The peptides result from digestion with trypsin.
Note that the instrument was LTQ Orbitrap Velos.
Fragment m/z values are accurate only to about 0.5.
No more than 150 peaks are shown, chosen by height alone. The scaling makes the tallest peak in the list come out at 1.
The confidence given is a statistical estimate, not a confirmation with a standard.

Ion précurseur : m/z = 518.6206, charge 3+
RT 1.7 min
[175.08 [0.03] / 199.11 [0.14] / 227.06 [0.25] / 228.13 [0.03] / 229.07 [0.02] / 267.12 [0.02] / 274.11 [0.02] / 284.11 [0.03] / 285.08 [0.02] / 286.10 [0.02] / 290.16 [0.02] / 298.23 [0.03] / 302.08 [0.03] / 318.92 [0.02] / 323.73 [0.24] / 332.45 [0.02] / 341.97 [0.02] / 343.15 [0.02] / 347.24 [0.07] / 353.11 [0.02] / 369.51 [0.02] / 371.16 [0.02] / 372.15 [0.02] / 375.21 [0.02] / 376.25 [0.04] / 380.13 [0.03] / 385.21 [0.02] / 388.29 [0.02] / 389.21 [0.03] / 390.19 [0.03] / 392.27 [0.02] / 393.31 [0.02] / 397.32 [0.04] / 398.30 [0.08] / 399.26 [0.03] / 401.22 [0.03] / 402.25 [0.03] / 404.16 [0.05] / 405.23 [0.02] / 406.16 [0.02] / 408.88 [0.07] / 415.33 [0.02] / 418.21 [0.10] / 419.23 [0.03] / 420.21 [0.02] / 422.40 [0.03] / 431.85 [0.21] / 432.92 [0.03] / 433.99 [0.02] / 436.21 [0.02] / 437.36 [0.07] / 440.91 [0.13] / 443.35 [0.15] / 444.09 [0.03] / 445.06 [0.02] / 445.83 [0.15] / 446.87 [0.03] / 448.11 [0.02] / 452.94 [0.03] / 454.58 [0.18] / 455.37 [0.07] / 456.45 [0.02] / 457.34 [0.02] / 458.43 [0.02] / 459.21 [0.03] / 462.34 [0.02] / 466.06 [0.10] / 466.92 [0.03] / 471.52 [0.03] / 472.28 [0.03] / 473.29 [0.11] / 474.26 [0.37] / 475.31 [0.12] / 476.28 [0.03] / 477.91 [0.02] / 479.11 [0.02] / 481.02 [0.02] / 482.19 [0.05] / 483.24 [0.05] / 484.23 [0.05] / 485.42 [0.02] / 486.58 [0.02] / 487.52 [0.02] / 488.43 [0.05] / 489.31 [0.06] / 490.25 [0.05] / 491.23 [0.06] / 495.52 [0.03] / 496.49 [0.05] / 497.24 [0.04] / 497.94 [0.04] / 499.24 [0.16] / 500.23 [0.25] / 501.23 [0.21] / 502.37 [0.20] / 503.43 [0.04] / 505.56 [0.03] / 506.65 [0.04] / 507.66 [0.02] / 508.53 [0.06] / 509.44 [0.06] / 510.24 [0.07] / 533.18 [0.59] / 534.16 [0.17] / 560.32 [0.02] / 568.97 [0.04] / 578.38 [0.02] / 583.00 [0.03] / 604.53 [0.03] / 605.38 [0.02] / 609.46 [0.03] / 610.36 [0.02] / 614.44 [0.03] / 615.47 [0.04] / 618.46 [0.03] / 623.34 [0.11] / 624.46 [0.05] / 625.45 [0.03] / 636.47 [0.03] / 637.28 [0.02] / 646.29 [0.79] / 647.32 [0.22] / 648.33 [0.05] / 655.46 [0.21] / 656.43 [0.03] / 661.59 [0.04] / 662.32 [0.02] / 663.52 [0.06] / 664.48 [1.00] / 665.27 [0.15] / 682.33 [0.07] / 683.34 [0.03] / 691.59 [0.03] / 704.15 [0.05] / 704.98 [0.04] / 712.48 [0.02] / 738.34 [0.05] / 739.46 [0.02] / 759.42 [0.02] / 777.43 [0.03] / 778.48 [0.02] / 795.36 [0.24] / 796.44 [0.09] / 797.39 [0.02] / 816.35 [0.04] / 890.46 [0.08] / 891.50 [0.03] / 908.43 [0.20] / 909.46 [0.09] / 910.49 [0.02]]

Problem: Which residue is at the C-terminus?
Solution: K = lysine.

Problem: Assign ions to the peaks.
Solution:
y4	404.16
y5	533.18
y6	646.29
y6++	323.73
y7	759.42
y8	816.35
y9++	466.06
y12++	664.48
b2	227.06
b4	510.24
b5	623.34
b6	738.34
b7	795.36
b8	908.43
b8++	454.58
y12-H2O++	655.46
b8-H2O	890.46
b8-H2O++	445.83
a2	199.11
y5 isotope	534.16
b5 isotope	624.46
y6 isotope	647.32
b6 isotope	739.46
b7 isotope	796.44
b8-H2O isotope	891.50
b8 isotope	909.46

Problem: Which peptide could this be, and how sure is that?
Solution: LLPWIDGLLEAGEK 0.99

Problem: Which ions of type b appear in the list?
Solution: b2, b4, b5, b6, b7 and b8.

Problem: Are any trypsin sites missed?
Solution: No missed cleavages.

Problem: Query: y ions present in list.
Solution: y4, y5, y6, y7, y8, y9 and y12.